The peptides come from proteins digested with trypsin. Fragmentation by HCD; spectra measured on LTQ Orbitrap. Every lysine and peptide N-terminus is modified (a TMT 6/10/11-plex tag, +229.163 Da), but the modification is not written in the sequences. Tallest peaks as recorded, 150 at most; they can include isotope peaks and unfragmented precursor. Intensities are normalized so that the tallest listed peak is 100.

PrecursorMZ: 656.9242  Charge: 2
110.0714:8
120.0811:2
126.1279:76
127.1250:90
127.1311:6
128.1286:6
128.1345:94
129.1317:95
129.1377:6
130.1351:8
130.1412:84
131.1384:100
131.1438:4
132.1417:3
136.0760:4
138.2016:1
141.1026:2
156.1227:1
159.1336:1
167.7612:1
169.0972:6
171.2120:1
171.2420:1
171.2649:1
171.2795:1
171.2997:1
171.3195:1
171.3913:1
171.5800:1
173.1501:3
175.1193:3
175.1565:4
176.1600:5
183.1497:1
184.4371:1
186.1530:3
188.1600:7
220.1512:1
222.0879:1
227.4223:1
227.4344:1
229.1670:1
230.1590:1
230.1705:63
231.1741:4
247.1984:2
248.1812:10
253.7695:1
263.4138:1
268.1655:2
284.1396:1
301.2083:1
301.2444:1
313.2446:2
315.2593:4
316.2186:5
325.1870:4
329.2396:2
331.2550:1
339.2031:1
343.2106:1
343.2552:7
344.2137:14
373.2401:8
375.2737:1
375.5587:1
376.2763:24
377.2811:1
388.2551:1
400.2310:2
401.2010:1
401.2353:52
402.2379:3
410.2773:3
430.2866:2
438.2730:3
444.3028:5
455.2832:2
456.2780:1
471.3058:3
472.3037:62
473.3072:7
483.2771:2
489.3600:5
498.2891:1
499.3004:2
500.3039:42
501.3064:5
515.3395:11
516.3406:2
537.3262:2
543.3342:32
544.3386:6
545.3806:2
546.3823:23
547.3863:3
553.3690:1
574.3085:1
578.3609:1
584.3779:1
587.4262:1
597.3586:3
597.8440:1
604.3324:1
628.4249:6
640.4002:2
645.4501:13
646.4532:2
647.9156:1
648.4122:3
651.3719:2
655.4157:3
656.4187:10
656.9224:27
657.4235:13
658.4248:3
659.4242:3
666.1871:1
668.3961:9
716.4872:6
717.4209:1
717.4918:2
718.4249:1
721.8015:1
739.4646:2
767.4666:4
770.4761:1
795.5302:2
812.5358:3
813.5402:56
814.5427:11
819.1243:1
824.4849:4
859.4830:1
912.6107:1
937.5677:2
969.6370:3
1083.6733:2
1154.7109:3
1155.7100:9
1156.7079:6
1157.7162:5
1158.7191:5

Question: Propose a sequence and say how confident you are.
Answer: NGVPAVGLK (almost certain, 99%)

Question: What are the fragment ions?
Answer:
tag reporter 126.1279
tag reporter 127.1250
tag reporter 127.1311
tag reporter 128.1286
tag reporter 128.1345
tag reporter 129.1317
tag reporter 129.1377
tag reporter 130.1351
tag reporter 130.1412
tag reporter 131.1384
tag reporter 131.1438
tag reporter M+1 132.1417
int(PA-CO) 141.1026
int(PA) 169.0972
tag ion 230.1705
tag ion M+1 231.1741
int(VPA) 268.1655
a1 316.2186
int(GVPA) 325.1870
b1 344.2137
a2 373.2401
y1 376.2763
y1 M+1 377.2811
b2 401.2353
b2 M+1 402.2379
int(PAVGL) 438.2730
a3 472.3037
a3 M+1 473.3072
b3-NH3 483.2771
y2 489.3600
b3 500.3039
b3 M+1 501.3064
y3 546.3823
y3 M+1 547.3863
b4 597.3586
y4-NH3 628.4249
a5 640.4002
y4 645.4501
y4 M+1 646.4532
parent-H2O++ 647.9156
parent-NH3++ 648.4122
b5-NH3 651.3719
parent++ 656.9224
parent++ M+1 657.4235
b5 668.3961
y5 716.4872
y5 M+1 717.4918
a6 739.4646
b6 767.4666
y6 813.5402
y6 M+1 814.5427
b7 824.4849
y7 912.6107
b8 937.5677
y8 969.6370